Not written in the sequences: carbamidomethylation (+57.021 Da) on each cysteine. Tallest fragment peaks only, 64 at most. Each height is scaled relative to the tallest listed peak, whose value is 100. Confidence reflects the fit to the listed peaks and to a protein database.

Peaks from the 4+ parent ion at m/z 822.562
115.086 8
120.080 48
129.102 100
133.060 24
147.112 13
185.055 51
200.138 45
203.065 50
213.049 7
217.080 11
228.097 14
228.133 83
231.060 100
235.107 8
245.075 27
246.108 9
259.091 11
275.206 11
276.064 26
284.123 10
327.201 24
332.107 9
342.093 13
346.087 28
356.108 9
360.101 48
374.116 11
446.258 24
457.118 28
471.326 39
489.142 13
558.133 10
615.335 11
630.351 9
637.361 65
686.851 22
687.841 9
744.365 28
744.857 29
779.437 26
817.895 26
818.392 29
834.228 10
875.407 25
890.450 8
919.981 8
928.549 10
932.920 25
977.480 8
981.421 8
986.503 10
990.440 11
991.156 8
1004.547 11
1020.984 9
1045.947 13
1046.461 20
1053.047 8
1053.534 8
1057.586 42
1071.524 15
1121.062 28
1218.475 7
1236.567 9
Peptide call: DDEEDDDEDDDDDDFDDEEAEEKAPVKK - 99%
Modified residues: none; Elemental formula: C130H187N31O69; Cleavages seen: 14 of 27; Species: Homo sapiens; Observed mass: 3286.219 Da
Labelled peaks:
115.086 8 unassigned
120.080 48 F immonium
129.102 100 y(1)-H2O
133.060 24 unassigned
147.112 13 y(1)
185.055 51 unassigned
200.138 45 unassigned
203.065 50 a(2)
213.049 7 b(2)-H2O
217.080 11 unassigned
228.097 14 unassigned
228.133 83 unassigned
231.060 100 b(2)
235.107 8 unassigned
245.075 27 unassigned
246.108 9 unassigned
259.091 11 unassigned
275.206 11 y(2)
276.064 26 unassigned
284.123 10 unassigned
327.201 24 unassigned
332.107 9 a(3)
342.093 13 b(3)-H2O
346.087 28 internal DDD
356.108 9 internal DEE-H2O
360.101 48 b(3)
374.116 11 internal DEE
446.258 24 unassigned
457.118 28 unassigned
471.326 39 y(4)
489.142 13 b(4)
558.133 10 unassigned
615.335 11 unassigned
630.351 9 unassigned
637.361 65 unassigned
686.851 22 y(12)^2+
687.841 9 unassigned
744.365 28 y(13)^2+
744.857 29 unassigned
779.437 26 unassigned
817.895 26 y(14)^2+
818.392 29 y(14)^2+ M+1
834.228 10 b(7)
875.407 25 y(15)^2+
890.450 8 unassigned
919.981 8 unassigned
928.549 10 y(8)
932.920 25 y(16)^2+
977.480 8 unassigned
981.421 8 y(17)-H2O^2+
986.503 10 unassigned
990.440 11 y(17)^2+
991.156 8 unassigned
1004.547 11 unassigned
1020.984 9 unassigned
1045.947 13 unassigned
1046.461 20 unassigned
1053.047 8 unassigned
1053.534 8 unassigned
1057.586 42 unassigned
1071.524 15 unassigned
1121.062 28 unassigned
1218.475 7 y(21)-H2O^2+
1236.567 9 unassigned

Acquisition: This sample is of Homo sapiens origin. Sample conditions: material: primary proximal tubular epithelial cells; method: SILAC spike-in (heavy reference), Q Exactive. Fragmented by HCD.